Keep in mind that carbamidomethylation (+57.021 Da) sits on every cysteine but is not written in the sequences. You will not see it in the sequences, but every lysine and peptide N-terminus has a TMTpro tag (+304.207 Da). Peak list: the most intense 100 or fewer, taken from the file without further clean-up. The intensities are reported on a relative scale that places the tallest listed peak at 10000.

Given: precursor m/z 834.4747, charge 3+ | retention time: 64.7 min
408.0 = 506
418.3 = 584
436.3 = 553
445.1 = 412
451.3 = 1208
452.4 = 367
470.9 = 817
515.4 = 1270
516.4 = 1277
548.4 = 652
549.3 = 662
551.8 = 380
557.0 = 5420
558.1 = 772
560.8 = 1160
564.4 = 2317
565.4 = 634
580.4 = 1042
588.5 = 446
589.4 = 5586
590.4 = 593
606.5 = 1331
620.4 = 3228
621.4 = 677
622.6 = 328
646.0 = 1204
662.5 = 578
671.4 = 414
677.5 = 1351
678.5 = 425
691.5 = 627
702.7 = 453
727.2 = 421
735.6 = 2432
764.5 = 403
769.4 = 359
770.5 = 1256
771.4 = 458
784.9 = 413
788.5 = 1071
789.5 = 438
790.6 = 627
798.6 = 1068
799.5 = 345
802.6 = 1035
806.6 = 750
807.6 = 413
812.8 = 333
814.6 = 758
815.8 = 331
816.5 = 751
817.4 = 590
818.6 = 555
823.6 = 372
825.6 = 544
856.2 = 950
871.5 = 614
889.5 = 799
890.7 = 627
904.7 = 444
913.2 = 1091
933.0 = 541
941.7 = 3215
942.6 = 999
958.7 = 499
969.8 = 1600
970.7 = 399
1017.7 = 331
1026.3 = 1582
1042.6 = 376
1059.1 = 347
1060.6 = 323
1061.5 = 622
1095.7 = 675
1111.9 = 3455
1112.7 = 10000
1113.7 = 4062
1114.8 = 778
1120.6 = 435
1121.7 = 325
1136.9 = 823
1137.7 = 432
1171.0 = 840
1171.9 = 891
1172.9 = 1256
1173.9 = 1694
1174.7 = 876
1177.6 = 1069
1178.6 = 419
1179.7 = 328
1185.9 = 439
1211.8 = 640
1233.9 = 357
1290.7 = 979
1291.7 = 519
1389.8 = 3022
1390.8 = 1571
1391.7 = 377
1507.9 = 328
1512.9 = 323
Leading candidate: ISDPATCAGLVPSNHLLK
Confidence in the match: 99%
Modifications: only the fixed ones | Formula: C98[13C]14H187N25[15N]4O32S | Mass error: +2.2 ppm | Bonds covered: 12 of 17 | From protein: MAGUK p55 subfamily member 4 (MPP4, Q96JB8) | Position in protein: 292-309 | Residues whose order the peaks leave open: S2-D3, P4-A5, C7-A8, P12-N14
Labelled peaks:
| m/z | ion |
|---|---|
| 418.3 | b1+ |
| 451.3 | y1+ |
| 452.4 | y1+ isotope |
| 557.0 | y7++ |
| 560.8 | b8++ |
| 564.4 | y2+ |
| 565.4 | y2+ isotope |
| 580.4 | b9-H2O++ |
| 589.4 | b9++ |
| 606.5 | y8++ |
| 620.4 | b3+ |
| 621.4 | b3+ isotope |
| 646.0 | b10++ |
| 677.5 | y3+ |
| 678.5 | y3+ isotope |
| 691.5 | y10++ |
| 770.5 | b5-H2O+ |
| 771.4 | b5-H2O+ isotope |
| 788.5 | b5+ |
| 789.5 | b5+ isotope |
| 814.6 | y4+ |
| 871.5 | b6-H2O+ |
| 889.5 | b6+ |
| 913.2 | b15++ |
| 941.7 | y15++ |
| 969.8 | b16++ |
| 1026.3 | b17++ |
| 1042.6 | y17++ |
| 1095.7 | y7-NH3+ |
| 1112.7 | y7+ |
| 1113.7 | y7+ isotope |
| 1120.6 | b8+ |
| 1121.7 | b8+ isotope |
| 1177.6 | b9+ |
| 1178.6 | b9+ isotope |
| 1211.8 | y8+ |
| 1290.7 | b10+ |
| 1291.7 | b10+ isotope |
| 1389.8 | b11+ |
| 1390.8 | b11+ isotope |

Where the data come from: Origin (species): Homo sapiens. Recorded for this sample: material: retina (macular punch inferior to fovea); mixed in multiplex: post-mortem interval 12 h and 18 h, 7 donors; fraction: high pH fraction 30% acetonitrile. Cleaved with trypsin. The fragmentation method was CID, and the measurements were made on Orbitrap Eclipse. The fragment scans are low resolution (about ±0.5 m/z).